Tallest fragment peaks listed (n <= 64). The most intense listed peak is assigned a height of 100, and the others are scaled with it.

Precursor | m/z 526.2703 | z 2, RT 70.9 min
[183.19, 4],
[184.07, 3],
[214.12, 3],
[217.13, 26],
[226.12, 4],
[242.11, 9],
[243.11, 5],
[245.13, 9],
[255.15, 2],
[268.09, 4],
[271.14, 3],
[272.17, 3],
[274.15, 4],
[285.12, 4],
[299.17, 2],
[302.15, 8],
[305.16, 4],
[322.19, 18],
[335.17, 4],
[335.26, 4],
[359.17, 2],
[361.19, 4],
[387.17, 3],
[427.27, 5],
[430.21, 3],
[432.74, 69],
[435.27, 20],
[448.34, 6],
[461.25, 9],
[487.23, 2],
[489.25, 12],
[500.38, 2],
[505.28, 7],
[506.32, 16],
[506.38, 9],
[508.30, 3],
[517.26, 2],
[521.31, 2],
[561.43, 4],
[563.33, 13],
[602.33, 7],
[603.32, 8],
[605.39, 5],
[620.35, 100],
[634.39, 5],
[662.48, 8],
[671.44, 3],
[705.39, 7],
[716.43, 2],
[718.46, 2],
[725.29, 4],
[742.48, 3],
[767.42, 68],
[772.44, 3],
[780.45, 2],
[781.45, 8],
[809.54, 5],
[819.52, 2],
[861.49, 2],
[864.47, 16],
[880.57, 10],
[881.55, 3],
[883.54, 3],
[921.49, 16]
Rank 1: [Carbamyl]-SGPFGQIFR
How sure: about even
Other contenders: [Carbamyl]-SGPFGQLFR (about even)
Leucine and isoleucine cannot be told apart here.
Fragment ions (top candidate):
[183.19, 4] n/a,
[184.07, 3] n/a,
[214.12, 3] n/a,
[217.13, 26] internal-PF-CO,
[226.12, 4] n/a,
[242.11, 9] n/a,
[243.11, 5] n/a,
[245.13, 9] internal-PF,
[255.15, 2] n/a,
[268.09, 4] n/a,
[271.14, 3] n/a,
[272.17, 3] n/a,
[274.15, 4] n/a,
[285.12, 4] b3,
[299.17, 2] internal-GQI,
[302.15, 8] internal-GPF,
[305.16, 4] y2-NH3,
[322.19, 18] y2,
[335.17, 4] n/a,
[335.26, 4] n/a,
[359.17, 2] internal-GPFG,
[361.19, 4] n/a,
[387.17, 3] n/a,
[427.27, 5] n/a,
[430.21, 3] internal-PFGQ,
[432.74, 69] y7^2,
[435.27, 20] y3,
[448.34, 6] n/a,
[461.25, 9] y8^2,
[487.23, 2] n/a,
[489.25, 12] n/a,
[500.38, 2] n/a,
[505.28, 7] n/a,
[506.32, 16] n/a,
[506.38, 9] n/a,
[508.30, 3] n/a,
[517.26, 2] prec-H2O^2,
[521.31, 2] n/a,
[561.43, 4] n/a,
[563.33, 13] y4,
[602.33, 7] n/a,
[603.32, 8] y5-NH3,
[605.39, 5] n/a,
[620.35, 100] y5,
[634.39, 5] n/a,
[662.48, 8] n/a,
[671.44, 3] n/a,
[705.39, 7] n/a,
[716.43, 2] n/a,
[718.46, 2] n/a,
[725.29, 4] n/a,
[742.48, 3] n/a,
[767.42, 68] y6,
[772.44, 3] n/a,
[780.45, 2] n/a,
[781.45, 8] n/a,
[809.54, 5] n/a,
[819.52, 2] n/a,
[861.49, 2] n/a,
[864.47, 16] y7,
[880.57, 10] n/a,
[881.55, 3] n/a,
[883.54, 3] n/a,
[921.49, 16] y8

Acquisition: organism=Homo sapiens. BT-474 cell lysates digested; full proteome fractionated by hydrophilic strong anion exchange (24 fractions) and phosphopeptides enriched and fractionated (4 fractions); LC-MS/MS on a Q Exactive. Experimental condition: strain: BT-474; material: cultured breast cancer cells; extract: full proteome, hydrophilic strong anion exchange fractionation; fraction: 2. The proteins were cleaved with trypsin. Peptides were fragmented with HCD.